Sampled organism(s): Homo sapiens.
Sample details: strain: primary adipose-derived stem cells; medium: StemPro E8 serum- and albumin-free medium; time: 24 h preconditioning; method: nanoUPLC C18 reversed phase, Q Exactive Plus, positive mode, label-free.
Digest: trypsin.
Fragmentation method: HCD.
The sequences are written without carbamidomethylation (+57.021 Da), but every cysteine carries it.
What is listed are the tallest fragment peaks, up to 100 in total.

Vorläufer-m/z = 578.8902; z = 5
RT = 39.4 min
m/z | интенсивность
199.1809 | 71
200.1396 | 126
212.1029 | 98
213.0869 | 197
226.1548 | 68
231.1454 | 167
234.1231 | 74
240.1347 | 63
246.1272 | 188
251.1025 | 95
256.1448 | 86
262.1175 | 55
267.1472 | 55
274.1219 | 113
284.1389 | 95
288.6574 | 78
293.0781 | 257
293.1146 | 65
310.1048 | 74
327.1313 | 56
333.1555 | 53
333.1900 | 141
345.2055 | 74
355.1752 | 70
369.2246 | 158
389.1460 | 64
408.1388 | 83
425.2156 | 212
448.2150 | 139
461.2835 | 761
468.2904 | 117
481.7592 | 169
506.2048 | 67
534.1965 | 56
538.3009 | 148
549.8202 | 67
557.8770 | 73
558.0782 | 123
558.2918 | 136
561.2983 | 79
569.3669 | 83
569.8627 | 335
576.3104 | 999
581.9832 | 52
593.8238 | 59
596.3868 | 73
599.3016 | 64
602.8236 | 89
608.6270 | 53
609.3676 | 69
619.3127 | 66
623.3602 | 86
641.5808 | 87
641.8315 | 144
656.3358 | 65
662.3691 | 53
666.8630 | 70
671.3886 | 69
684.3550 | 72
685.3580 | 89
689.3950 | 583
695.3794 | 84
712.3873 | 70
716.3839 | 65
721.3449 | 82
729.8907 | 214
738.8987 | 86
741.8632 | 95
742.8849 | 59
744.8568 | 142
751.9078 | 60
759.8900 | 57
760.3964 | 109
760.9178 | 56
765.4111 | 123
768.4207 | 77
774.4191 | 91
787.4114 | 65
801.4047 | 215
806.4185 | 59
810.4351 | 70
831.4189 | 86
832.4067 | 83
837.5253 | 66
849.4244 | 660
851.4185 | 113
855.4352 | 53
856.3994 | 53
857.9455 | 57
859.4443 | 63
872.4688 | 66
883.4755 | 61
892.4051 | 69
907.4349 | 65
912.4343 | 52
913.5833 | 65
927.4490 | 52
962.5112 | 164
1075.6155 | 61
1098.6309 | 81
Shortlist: {"NPDPWAKNLNEKDYELLCLDGTRK isolated at M+1": "85%", "something unlisted": "15%"}
Calculated mass: 2888.4127 Da | Matched intensity: 49% | Backbone bonds with an ion: 13 of 23 | Source protein: Serotransferrin (TF, P02787)
Explained peaks:
y5 576.3104
y4 461.2835
y7 849.4244
y6 689.3950
y7++ 425.2156
int. PD 213.0869
int. LC-CO 246.1272
y8++ 481.7592
y4++ 231.1454
y8 962.5112
y9++ 538.3009
int. AK 200.1396
int. LC 274.1219
b2 212.1029
int. PW 284.1389
y12++ 741.8632
y10++ 602.8236
y7-H2O 831.4189
int. PW-CO 256.1448
y7-NH3 832.4067
int. DYE 408.1388
y5++ 288.6574
b3-NH3 310.1048
y6++ 345.2055
y11++ 684.3550
int. PWA 355.1752
y6-H2O 671.3886
int. YE 293.1146
y16+++ 656.3358
b3 327.1313
y15++ 927.4490